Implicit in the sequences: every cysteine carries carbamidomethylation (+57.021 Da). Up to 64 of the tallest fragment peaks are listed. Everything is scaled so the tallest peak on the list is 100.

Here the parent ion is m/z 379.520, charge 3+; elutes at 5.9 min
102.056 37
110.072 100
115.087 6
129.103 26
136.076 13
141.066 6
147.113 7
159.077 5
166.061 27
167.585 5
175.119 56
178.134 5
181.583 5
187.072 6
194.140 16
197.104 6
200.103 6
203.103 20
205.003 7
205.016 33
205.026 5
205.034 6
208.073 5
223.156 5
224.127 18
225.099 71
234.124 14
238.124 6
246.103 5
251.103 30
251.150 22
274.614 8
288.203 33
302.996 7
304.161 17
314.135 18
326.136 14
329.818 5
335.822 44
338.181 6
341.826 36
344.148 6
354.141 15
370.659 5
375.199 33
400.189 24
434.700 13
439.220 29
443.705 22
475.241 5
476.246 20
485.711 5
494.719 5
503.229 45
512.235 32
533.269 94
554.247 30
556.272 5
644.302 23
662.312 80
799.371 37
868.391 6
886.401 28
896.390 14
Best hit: IHSHEGTAQ[Deamidated]R (prob. 0.99)
Molecular formula: C46H73N17O17
Calculated mass: 1135.5370 Da
Cleavages seen: 9 of 9
Taxon: Homo sapiens
Measured neutral mass: 1135.538 Da
Explained peaks: 102.056 [imm E], 110.072 [imm H], 141.066 [internal GT-H2O], 159.077 [internal GT], 175.119 [y1], 187.072 [internal EG], 197.104 [internal HS-CO], 223.156 [a2], 225.099 [internal HS], 238.124 [b4 2+], 251.150 [b2], 304.161 [y2], 338.181 [b3], 341.826 [y9 3+], 354.141 [internal SHE], 375.199 [y3], 400.189 [y7 2+], 434.700 [y8-H2O 2+], 443.705 [y8 2+], 475.241 [b4], 476.246 [y4], 503.229 [y9-H2O 2+], 512.235 [y9 2+], 533.269 [y5], 644.302 [y6-H2O], 662.312 [y6], 799.371 [y7], 868.391 [y8-H2O], 886.401 [y8]

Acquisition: Sample origin: Homo sapiens. Experimental condition: material: saliva; clinical group: healthy. Protease used: trypsin. Fragmentation was carried out by HCD.